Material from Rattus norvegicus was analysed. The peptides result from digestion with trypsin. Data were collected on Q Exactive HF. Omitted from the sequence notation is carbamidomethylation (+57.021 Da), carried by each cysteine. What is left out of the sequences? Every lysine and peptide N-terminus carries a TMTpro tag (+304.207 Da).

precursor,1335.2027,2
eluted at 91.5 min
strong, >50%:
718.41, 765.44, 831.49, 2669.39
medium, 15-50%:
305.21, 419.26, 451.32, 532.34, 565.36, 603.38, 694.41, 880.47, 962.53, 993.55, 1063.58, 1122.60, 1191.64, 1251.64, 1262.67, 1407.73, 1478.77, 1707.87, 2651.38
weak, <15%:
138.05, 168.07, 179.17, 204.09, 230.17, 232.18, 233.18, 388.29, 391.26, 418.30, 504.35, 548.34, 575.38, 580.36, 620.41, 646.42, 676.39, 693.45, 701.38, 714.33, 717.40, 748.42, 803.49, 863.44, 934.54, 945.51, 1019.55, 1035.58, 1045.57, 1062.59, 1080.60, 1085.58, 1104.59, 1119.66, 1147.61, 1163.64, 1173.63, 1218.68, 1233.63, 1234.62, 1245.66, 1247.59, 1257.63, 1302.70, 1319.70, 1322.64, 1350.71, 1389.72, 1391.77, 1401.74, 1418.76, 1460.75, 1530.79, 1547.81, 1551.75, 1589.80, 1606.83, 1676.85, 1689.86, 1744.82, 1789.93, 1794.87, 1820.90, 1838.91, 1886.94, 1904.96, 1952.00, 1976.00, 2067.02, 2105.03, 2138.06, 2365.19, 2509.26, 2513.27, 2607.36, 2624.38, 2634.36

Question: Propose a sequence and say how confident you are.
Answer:
1) NIADLMTQAGVEELDAENK: almost certain, 99%

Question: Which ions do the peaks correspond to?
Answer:
305.21  tag ion
391.26  a1
419.26  b1
451.32  y1
504.35  a2
532.34  b2
548.34  y2-NH3
565.36  y2
575.38  a3
603.38  b3
676.39  y3-H2O
694.41  y3
701.38  b4-NH3
718.41  b4
748.42  y4-NH3
765.44  y4
803.49  a5
831.49  b5
863.44  y5-NH3
880.47  y5
934.54  a6
945.51  b6-NH3
962.53  b6
993.55  y6
1035.58  a7
1045.57  b7-H2O
1063.58  b7
1104.59  y7-H2O
1122.60  y7
1163.64  a8
1173.63  b8-H2O
1191.64  b8
1233.63  y8-H2O
1234.62  y8-NH3
1245.66  b9-NH3
1251.64  y8
1262.67  b9
1319.70  b10
1350.71  y9
1389.72  y10-H2O
1401.74  b11-NH3
1407.73  y10
1418.76  b11
1460.75  y11-H2O
1478.77  y11
1547.81  b12
1589.80  y12-NH3
1606.83  y12
1676.85  b13
1689.86  y13-H2O
1707.87  y13
1789.93  b14
1820.90  y14-H2O
1838.91  y14
1886.94  b15-H2O
1904.96  b15
1952.00  y15
1976.00  b16
2067.02  y16
2105.03  b17
2138.06  y17
2669.39  parent

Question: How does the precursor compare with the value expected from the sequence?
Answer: The calculated m/z is 1335.2010, so the error is +1.3 ppm.